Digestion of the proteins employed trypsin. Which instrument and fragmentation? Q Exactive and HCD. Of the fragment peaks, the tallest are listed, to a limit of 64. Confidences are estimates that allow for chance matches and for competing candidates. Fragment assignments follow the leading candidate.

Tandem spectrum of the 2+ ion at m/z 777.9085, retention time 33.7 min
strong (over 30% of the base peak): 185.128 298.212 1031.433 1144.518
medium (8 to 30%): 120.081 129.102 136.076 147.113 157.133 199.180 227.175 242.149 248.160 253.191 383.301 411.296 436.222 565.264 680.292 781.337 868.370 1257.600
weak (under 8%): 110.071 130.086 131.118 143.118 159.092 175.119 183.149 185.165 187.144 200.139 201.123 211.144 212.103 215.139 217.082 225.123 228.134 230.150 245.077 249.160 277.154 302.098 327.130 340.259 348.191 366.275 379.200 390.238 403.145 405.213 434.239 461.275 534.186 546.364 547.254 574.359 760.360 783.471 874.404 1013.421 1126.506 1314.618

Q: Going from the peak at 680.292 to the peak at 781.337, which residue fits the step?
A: For a gap of 101.045, the match is threonine (T), with residue mass 101.048.

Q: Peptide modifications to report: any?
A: Nope.

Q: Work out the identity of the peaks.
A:
147.113: y1 +K
248.160: y2 +T
379.200: y3 +M
436.222: y4 +G
565.264: y5 +E
680.292: y6 +D
781.337: y7 +T
868.370: y8 +S
1031.433: y9 +Y
1144.518: y10 +I
1257.600: y11 +I
185.128: b2 +LA
298.212: b3 +L
411.296: b4 +I
129.102: y1-H2O
130.086: y1-NH3
230.150: y2-H2O
547.254: y5-H2O
1013.421: y9-H2O
1126.506: y10-H2O
157.133: a2
383.301: a4
199.180: int LI-CO
217.082: int TD
227.175: int LI
245.077: int DE
249.160: int IY-CO
277.154: int IY
302.098: int DEG
340.259: int LII
390.238: int IIY
403.145: int TDEG
136.076: imm. Y

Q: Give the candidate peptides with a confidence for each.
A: LALIIYSTDEGMTK
How sure: 99%

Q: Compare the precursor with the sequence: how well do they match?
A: Computed m/z 777.9078, giving +0.9 ppm error.

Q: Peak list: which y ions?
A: y1, y2, y3, y4, y5, y6, y7, y8, y9, y10 and y11.